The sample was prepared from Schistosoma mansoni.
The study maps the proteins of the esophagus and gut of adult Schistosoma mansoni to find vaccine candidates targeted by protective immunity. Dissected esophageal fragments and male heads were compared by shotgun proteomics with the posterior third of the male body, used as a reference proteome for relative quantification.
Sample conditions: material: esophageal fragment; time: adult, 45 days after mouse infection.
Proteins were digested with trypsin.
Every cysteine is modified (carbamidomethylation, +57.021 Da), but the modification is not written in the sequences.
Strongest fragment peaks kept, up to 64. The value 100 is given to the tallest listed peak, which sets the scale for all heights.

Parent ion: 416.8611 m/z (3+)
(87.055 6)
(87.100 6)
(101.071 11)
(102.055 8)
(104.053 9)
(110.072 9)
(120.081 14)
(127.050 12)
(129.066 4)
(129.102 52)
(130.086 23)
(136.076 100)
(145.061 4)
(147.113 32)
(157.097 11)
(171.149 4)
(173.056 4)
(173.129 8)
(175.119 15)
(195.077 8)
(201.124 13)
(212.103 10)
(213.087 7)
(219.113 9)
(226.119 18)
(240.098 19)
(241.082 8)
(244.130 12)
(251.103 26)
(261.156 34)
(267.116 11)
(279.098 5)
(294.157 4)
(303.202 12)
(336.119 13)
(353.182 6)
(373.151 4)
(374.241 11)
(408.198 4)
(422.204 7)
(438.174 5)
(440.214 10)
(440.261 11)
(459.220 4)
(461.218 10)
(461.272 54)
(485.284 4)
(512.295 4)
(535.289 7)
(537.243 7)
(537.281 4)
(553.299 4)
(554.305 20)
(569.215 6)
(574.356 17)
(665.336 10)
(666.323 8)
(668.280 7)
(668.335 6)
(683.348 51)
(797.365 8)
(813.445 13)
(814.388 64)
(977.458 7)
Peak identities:
147.113  y1 +K
303.202  y3 +GV
440.261  y4 +H
554.305  y5 +N
683.348  y6 +E
814.388  y7 +M
977.458  y8 +Y
157.097  b2 +VG
130.086  y1-NH3
537.281  y5-NH3
665.336  y6-H2O
666.323  y6-NH3
797.365  y7-NH3
129.102  a2
244.130  a3
145.061  internal-GD-CO
173.056  internal-GD
251.103  internal-DY-CO
279.098  internal-DY
294.157  internal-HGV
336.119  internal-GDY
408.198  internal-NHGV
438.174  internal-ENHG
87.055  N immonium
102.055  E immonium
104.053  M immonium
110.072  H immonium
136.076  Y immonium
Candidate: VGDYMENHGVK, probability 0.99
Modified residues: none
Chemical formula: C53H81N15O18S
Theoretical neutral mass: 1247.5605 Da
Cleavages seen: 8 of 10
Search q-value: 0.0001
Observed mass: 1247.561 Da
Order not shown by the fragments: V1-G2, G9-V10